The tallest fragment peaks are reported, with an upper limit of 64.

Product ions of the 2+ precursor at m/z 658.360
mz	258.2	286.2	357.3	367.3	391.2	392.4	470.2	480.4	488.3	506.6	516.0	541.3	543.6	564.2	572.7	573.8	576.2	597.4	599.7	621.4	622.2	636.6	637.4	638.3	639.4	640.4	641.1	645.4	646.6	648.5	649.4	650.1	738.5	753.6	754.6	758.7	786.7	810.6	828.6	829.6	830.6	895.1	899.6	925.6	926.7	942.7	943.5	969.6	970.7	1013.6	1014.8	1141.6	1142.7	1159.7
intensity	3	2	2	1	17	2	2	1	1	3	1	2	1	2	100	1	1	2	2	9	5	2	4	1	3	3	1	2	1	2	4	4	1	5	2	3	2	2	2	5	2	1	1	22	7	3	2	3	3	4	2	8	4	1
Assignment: (cam)-DLALAIRDSER 85%; D(cam)LALAIRDSER 5%
Same sequence; the site is what is uncertain.
Chemical formula: C54H94N18O20 | Monoisotopic mass: 1314.6892 Da | Bonds covered: 4 of 10 | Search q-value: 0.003 | From protein: Macrophage-capping protein (Capg, P24452) | Residues: 194-204 | Protein's organism: Mus musculus | Order not shown by the fragments: L2-A3, L4-D8, S9-E10
Fragment annotation under the best match: a2 = 258.2, b3 = 357.3, y3 = 391.2, y3 isotope = 392.4, y10(2+) = 572.7, b6-17 = 637.4, b6-17 isotope = 638.3, y5-17 = 645.4, p-18(2+) = 649.4, y7-17 = 829.6, y7-17 isotope = 830.6, b8 = 925.6, b8 isotope = 926.7, y8-17 = 942.7, y8-17 isotope = 943.5, y9-17 = 1013.6, y9-17 isotope = 1014.8, b10 = 1141.6, b10 isotope = 1142.7

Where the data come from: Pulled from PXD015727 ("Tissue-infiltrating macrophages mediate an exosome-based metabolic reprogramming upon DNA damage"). Sampled organism(s): Mus musculus. Sample conditions: run type: fraction series; material: bone marrow-derived macrophage conditioned medium; medium: serum-free medium; time: 24 hours culture; extract: SDS-PAGE gel slices, in-gel trypsin digest. Digestion: trypsin. Note that the instrument was LTQ Orbitrap. Fragments were measured at unit resolution, so match them within 0.5 m/z.